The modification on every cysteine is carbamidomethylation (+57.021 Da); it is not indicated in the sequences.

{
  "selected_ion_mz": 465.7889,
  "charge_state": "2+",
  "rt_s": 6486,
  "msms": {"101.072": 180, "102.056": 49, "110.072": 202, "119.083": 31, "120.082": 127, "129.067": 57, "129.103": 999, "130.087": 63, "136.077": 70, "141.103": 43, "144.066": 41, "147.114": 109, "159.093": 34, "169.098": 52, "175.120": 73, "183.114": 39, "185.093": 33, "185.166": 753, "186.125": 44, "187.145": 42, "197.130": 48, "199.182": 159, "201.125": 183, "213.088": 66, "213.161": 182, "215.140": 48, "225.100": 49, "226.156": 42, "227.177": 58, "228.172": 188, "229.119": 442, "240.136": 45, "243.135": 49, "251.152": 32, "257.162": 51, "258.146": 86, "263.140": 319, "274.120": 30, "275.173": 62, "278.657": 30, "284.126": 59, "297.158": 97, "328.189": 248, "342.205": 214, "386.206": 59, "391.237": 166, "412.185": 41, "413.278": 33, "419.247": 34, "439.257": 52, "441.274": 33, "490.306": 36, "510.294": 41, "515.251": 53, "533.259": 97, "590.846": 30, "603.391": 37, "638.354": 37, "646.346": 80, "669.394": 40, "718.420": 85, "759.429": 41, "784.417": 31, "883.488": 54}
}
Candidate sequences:
1. VLDLVKPF - 0.98
Modifications: none
Molecular formula: C46H75N9O11
Precursor mass error: +5.0 ppm
Explained intensity: 32%
Cleavages seen: 5 of 7
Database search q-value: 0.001
Protein: Protein transport protein SEC61 subunit alpha (SEC61, Q9P8E3)
Protein positions: 6-13
Termini: one end was not made by the enzyme
Order taken from the database: V1-L2, P7-F8
Fragment matches: 263.140 = y2, 391.237 = y3, 490.306 = y4, 603.391 = y5, 718.420 = y6, 213.161 = b2, 328.189 = b3, 441.274 = b4, 185.166 = a2, 413.278 = a4, 342.205 = int LDL, 120.082 = Imm-F

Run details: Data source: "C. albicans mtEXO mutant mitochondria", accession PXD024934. Origin (species): Candida albicans. Conditions of this sample: material: isolated mitochondria; extract: FASP trypsin digest. The enzyme used for digestion was trypsin. The measurements used LTQ Orbitrap Elite as the mass spectrometer and HCD for fragmentation.